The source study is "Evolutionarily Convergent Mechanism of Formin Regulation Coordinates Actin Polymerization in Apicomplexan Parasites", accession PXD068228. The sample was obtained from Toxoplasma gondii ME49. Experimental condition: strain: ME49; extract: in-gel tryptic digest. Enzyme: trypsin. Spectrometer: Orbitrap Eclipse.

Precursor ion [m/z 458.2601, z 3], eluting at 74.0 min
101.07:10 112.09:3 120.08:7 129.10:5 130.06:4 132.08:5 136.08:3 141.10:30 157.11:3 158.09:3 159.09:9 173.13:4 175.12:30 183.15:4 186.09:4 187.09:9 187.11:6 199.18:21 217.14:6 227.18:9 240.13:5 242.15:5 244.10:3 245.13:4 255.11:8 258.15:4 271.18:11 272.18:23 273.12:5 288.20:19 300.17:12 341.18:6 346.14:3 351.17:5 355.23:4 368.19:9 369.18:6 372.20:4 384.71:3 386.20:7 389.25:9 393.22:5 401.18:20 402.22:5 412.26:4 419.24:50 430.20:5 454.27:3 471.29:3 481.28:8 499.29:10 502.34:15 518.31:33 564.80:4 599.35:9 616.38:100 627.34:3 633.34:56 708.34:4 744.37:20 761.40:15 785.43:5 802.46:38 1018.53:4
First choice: LIQGSLQDVMIR 99%
Elemental formula: C59H105N17O18S | Monoisotopic mass: 1371.7544 Da | Mass error: +2.9 ppm | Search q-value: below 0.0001 | Protein match: Uncharacterized protein (TGME49_231410, A0A125YYF7) | Observed mass: 1371.758 Da
Labelled peaks:
101.07 → imm(Q)
112.09 → imm(R-NH3)
157.11 → y1-H2O
158.09 → y1-NH3
175.12 → y1
186.09 → internal QG
199.18 → a2
217.14 → internal MI-CO
227.18 → b2
240.13 → internal GSL-H2O
242.15 → internal IQ
245.13 → internal MI
255.11 → internal QGS-H2O
258.15 → internal GSL
271.18 → y2-NH3
273.12 → internal QGS
288.20 → y2
346.14 → internal DVM
355.23 → b3
372.20 → y6-H2O 2+
386.20 → internal IQGS
402.22 → y3-NH3
412.26 → b4
419.24 → y3
471.29 → a5
481.28 → b5-H2O
499.29 → b5
518.31 → y4
564.80 → y10-H2O 2+
633.34 → y5
744.37 → y6-NH3
761.40 → y6
1018.53 → y9
Apparently also in the isolation window: LWNLTLR (2+), giving b2 300.17, y3 389.25, y4 502.34, y5 616.38, y6 802.46